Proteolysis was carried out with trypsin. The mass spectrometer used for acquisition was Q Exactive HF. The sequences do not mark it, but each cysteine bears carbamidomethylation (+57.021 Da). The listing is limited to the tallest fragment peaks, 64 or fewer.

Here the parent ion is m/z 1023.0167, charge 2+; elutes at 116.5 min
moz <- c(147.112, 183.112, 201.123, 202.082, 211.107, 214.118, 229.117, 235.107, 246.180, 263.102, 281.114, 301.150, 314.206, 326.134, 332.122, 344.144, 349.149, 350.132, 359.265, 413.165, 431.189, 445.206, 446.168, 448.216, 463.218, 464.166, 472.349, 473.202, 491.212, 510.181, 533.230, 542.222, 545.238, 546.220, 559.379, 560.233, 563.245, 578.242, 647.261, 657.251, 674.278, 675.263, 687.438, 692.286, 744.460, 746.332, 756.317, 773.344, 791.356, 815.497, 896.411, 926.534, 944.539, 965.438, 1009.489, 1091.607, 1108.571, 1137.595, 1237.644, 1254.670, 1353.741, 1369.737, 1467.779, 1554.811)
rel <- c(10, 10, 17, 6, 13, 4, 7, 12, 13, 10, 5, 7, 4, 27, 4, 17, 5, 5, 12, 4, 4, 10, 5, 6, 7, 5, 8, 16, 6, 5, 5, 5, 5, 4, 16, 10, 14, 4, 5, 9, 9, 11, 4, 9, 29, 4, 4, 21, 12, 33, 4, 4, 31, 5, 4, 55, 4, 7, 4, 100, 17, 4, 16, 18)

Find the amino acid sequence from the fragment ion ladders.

Taking the precursor at m/z 1023.0167 with its charge of 2+, we get a neutral mass of 2044.019 Da.

y ladder, read from the C-terminal end, beginning with water plus a proton (19.018):
y1 147.112: +128.094 = K
y2 246.180: +99.068 = V
y3 359.265: +113.085 = L/I
y4 472.349: +113.084 = L/I
y5 559.379: +87.030 = S
y6 687.438: +128.059 = Q
y7 744.460: +57.022 = G
y8 815.497: +71.037 = A
y9 944.539: +129.042 = E
y10 1091.607: +147.068 = F
y11 1254.670: +163.063 = Y
y12 1353.741: +99.071 = V
y13 1467.779: +114.038 = N
y14 1554.811: +87.032 = S
Step from the last y ion to MH+: 490.22 = a gap, left open

The b ions, taken from the N-terminus, build up from a proton (1.007):
b2 229.117: +228.110 = a gap that could be D + L/I, or E + V, or M + P
b3 344.144: +115.027 = D
b4 491.212: +147.068 = F
b5 578.242: +87.030 = S
b6 692.286: +114.044 = N
b7 791.356: +99.070 = V

That gives [228.110]DFSNVYFEAGQSLLVK; these steps do not settle the rest. Each L may be isoleucine.

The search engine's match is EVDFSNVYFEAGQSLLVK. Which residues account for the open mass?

EV accounts for the 228.110 gap (calc. 228.111).
The whole peptide comes to 2044.015 Da, against 2044.019 measured.

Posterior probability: 0.99
Marked peaks: y11 (1254.67), y10 (1091.61), y8 (815.50), y9 (944.54), y7 (744.46), b3-H2O (326.13), b7-H2O (773.34), y14 (1554.81), a2 (201.12), b3 (344.14), y12 (1353.74), y5 (559.38), b4-H2O (473.20), y13 (1467.78), b2-H2O (211.11), y2 (246.18), b7 (791.36), y3 (359.27), internal FS (235.11), b6-NH3 (675.26), internal DF (263.10), y1 (147.11), b5-H2O (560.23), b6 (692.29), b6-H2O (674.28), y4 (472.35), b2 (229.12), internal SNV (301.15), a4 (463.22), internal SN (202.08), internal FSNV (448.22), b4 (491.21), internal DFS (350.13), internal FSN (349.15), internal DFS-H2O (332.12), y6 (687.44), y11-NH3 (1237.64), b5 (578.24), internal SLL (314.21), y9-H2O (926.53), internal NV (214.12)